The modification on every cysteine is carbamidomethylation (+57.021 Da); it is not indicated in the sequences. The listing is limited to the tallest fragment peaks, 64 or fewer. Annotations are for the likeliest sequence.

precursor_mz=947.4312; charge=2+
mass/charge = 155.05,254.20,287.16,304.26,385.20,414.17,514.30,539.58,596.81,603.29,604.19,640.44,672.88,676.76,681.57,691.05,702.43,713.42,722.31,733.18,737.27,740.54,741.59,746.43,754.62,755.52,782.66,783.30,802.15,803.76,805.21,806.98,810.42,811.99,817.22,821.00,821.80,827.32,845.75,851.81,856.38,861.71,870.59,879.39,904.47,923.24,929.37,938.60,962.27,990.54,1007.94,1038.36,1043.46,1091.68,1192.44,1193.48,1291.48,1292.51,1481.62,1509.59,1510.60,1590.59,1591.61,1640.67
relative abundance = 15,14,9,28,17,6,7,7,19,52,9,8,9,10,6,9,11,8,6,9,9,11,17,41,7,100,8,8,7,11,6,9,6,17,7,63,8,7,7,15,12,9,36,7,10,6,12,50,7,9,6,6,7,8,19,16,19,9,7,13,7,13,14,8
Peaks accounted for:
155.05 y1 +K(+8)
254.20 y2 +V
385.20 y3 +M
514.30 y4 +E
702.43 y6 +ST
817.22 y7 +D
904.47 y8 +S
1291.48 y11 +HSY
1590.59 y14 +PSD
879.39 y15^2 +R(+10)
304.26 b2 +HR(+10)
603.29 b5 +PSD
827.32 b7 +HS
990.54 b8 +Y
1192.44 b10 +SD
596.81 b10^2
640.44 b11^2 +S
691.05 b12^2 +T
1509.59 b13 +E
755.52 b13^2
1640.67 b14 +M
821.00 b14^2
870.59 b15^2 +V
287.16 b2-NH3
722.31 b6-H2O
810.42 b7-NH3
746.43 b13-H2O^2
1481.62 a13
938.60 prec-H2O^2
604.19 b5+i
1193.48 b10+i
1292.51 y11+i
1510.60 b13+i
1591.61 y14+i
Match: HR(+10)PSDHSYSDSTEMVK(+8)
Probability: 99%
Molecular formula: C65[13C]12H118N18[15N]6O29S
Protein: Inhibitor of nuclear factor kappa-B kinase subunit alpha (CHUK, O15111)
Residues: 573-588
Order taken from the database: P3-D5, H6-S7

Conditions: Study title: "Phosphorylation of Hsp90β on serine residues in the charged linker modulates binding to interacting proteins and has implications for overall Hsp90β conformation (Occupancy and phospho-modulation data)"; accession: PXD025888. This sample is of Homo sapiens origin. Acquisition was done on Orbitrap Fusion. Fragment m/z values are accurate only to about 0.5.